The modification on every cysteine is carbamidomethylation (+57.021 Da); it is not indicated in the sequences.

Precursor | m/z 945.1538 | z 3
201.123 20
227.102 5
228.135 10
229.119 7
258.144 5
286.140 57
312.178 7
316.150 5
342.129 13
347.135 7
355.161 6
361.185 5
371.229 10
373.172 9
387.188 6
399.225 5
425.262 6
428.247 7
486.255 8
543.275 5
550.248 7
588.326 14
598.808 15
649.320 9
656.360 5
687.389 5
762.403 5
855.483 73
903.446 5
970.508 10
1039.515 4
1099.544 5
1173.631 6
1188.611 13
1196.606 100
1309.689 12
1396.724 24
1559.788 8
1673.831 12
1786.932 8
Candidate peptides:
#1 GIDISGLEYVINYSLPEDPAVYLHR - firm
PTMs: none
Calculated mass: 2832.4334 Da
Precursor mass error: +2.2 ppm
Matched intensity: 86%
Bond coverage: 17 of 24
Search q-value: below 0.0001
Identified fragments: 1196.606 -> y10+, 855.483 -> y7+, 286.140 -> b3+, 1396.724 -> y12+, 201.123 -> internal-IS, 598.808 -> y10++, 588.326 -> y4+, 342.129 -> internal-PED, 1309.689 -> y11+, 1673.831 -> y14+, 371.229 -> a4+, 228.135 -> internal-IN, 970.508 -> y8+, 373.172 -> internal-DISG, 1559.788 -> y13+, 486.255 -> b5+, 229.119 -> internal-ID, 428.247 -> y7++, 312.178 -> y2+, 387.188 -> internal-SGLE, 425.262 -> y3+, 399.225 -> b4+, 543.275 -> b6+, 316.150 -> internal-DIS, 1099.544 -> y9+, 227.102 -> internal-PE, 687.389 -> y5+, 656.360 -> b7+, 258.144 -> a3+

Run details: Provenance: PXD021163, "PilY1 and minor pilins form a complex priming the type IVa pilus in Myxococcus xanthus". Sample species: Myxococcus xanthus DK 1622. Sample details: strain: DK1622 derivative. Digestion: trypsin. Measurements were performed with Q Exactive as the instrument.